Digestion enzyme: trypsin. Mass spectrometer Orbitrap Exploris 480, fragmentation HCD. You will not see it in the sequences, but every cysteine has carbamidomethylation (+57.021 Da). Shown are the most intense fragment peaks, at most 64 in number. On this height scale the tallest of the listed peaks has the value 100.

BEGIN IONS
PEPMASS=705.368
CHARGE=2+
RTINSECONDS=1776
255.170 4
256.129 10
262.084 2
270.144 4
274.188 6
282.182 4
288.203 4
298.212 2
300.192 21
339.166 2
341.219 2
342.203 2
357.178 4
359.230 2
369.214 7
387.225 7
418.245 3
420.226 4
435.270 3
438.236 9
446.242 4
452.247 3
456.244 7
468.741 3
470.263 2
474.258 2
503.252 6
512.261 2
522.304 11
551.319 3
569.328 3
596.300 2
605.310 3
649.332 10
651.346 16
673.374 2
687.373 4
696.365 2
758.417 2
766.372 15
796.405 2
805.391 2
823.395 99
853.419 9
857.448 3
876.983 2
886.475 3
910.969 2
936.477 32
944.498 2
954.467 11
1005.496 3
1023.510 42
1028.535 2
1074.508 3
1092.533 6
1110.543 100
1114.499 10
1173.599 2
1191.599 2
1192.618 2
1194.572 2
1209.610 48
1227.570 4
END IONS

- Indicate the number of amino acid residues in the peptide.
  13 residues long.

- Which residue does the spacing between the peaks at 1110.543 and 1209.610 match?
  Observed 99.067, residue mass 99.068, matched to valine (V).

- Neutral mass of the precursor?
  The calculation (m/z − 1.00728) × 2 returns 1408.721 Da.

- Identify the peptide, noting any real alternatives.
  SIVSSLGDESFIR - very strong, 99%

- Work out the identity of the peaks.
  282.182 (b3-H2O+) | 288.203 (y2+) | 300.192 (b3+) | 359.230 (a4+) | 369.214 (b4-H2O+) | 387.225 (b4+) | 418.245 (y3-NH3+) | 435.270 (y3+) | 456.244 (b5-H2O+) | 468.741 (y8++) | 474.258 (b5+) | 503.252 (y9-H2O++) | 512.261 (y9++) | 522.304 (y4+) | 569.328 (b6-H2O+) | 596.300 (y11-H2O++) | 605.310 (y11++) | 651.346 (y5+) | 696.365 (precursor-H2O++) | 766.372 (y6+) | 805.391 (y7-H2O+) | 823.395 (y7+) | 936.477 (y8+) | 1005.496 (y9-H2O+) | 1023.510 (y9+) | 1092.533 (y10-H2O+) | 1110.543 (y10+) | 1191.599 (y11-H2O+) | 1209.610 (y11+)
Probable co-eluting peptide: ALLCTGFPYDVR (2+, m/z 706.35): 274.188 (y2+) | 298.212 (b3+) | 649.332 (y5+) | 853.419 (y7+) | 954.467 (y8+) | 1114.499 (y9+)